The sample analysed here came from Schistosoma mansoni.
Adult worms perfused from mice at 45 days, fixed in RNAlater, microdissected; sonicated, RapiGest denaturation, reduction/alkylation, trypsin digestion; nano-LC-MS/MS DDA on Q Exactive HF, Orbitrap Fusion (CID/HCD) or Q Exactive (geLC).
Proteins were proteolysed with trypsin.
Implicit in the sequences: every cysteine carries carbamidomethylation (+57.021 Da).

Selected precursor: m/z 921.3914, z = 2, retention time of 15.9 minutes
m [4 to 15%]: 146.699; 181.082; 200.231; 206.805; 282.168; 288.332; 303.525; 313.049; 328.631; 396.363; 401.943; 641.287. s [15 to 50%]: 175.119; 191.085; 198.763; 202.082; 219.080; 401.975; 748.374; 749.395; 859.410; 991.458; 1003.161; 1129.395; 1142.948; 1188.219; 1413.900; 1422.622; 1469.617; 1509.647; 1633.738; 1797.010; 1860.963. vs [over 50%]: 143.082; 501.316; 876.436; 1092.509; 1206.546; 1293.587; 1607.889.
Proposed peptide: SMNSESNTDQSCPTKR, near certain
Bonds covered: 11 of 15 | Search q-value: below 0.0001 | Protein: TMF_TATA_bd domain-containing protein (A0A3Q0KU06) | Organism: Schistosoma mansoni | Residues the ladder does not order: S1-M2, S11-C12, P13-K15
Assignments: 175.119 -> y1; 191.085 -> a2; 202.082 -> int(NS); 219.080 -> b2; 501.316 -> y4; 748.374 -> y6; 859.410 -> y7-NH3; 876.436 -> y7; 991.458 -> y8; 1092.509 -> y9; 1206.546 -> y10; 1293.587 -> y11; 1422.622 -> y12; 1509.647 -> y13